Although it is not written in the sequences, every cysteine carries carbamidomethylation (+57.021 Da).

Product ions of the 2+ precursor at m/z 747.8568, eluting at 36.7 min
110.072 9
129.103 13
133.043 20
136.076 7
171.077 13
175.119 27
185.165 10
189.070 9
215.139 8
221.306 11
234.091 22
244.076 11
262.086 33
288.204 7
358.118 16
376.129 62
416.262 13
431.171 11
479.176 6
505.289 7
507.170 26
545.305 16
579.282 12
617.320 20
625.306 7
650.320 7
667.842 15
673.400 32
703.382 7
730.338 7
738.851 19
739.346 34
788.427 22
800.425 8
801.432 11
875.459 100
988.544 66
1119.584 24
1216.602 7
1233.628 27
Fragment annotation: y1 +R 175.119; y2 +L 288.204; y3 +Q 416.262; y4 +E 545.305; y5 +K 673.400; y6 +D 788.427; y7 +S 875.459; y8 +L 988.544; y9 +M 1119.584; y10 +N 1233.628; y10^2+ 617.320; y11^2+ +T 667.842; b2 +CT 262.086; b3 +N 376.129; b4 +M 507.170; y10-17 1216.602; b2-18 244.076; b3-18 358.118; a1 133.043; a2 234.091; a4 479.176; prec-18^2+ 738.851; prec-17^2+ 739.346
Shortlist:
1. CTNMLSDKEQLR | 99%
Modified residues: only the fixed ones | Molecular formula: C59H103N19O22S2 | Calculated monoisotopic mass: 1493.6966 Da | Error: +1.6 ppm | Bond coverage: 11 of 11 | Organism: Homo sapiens | Measured neutral mass: 1493.699 Da

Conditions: Sample species: Homo sapiens. Experimental condition: material: bladder tissue; method: LC-MS/MS, Q Exactive HF. Tandem mass spectra were obtained by HCD.